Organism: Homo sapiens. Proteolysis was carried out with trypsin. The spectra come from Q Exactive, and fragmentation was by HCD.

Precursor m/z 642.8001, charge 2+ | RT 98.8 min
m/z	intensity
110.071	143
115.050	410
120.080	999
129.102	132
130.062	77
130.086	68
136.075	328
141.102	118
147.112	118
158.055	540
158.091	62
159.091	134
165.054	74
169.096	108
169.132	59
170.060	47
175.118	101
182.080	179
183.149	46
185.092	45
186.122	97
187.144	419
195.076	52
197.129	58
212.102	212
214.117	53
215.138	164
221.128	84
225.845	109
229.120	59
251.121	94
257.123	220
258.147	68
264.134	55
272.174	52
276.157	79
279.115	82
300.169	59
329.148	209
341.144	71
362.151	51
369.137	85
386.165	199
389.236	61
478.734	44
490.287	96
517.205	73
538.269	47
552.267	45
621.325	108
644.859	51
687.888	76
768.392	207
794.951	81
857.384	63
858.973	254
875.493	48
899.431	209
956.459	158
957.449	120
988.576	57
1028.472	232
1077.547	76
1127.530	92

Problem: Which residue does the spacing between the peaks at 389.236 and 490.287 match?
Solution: Peak-to-peak difference 101.051; matches threonine (T), residue mass 101.048.

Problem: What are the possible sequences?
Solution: (+43.01)-NVEMFMTIEK (0.90)

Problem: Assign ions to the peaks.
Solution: imm(F) at 120.080; y1-H2O at 129.102; a1 at 130.062; y1-NH3 at 130.086; y1 at 147.112; b1 at 158.055; internal TI-CO at 187.144; internal TI-H2O at 197.129; internal TI at 215.138; internal MF-CO at 251.121; b2 at 257.123; y2-H2O at 258.147; y2 at 276.157; internal MF at 279.115; b3-NH3 at 369.137; b3 at 386.165; y3 at 389.236; y4 at 490.287; b4 at 517.205; y5 at 621.325; y6 at 768.392; y7 at 899.431; y8 at 1028.472

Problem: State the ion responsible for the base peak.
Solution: The ion imm(F) gives the peak at m/z 120.080; it corresponds to the immonium ion of phenylalanine.

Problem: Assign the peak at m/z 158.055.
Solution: Identity of m/z 158.055: b1 - the first residue (N), charge 1+.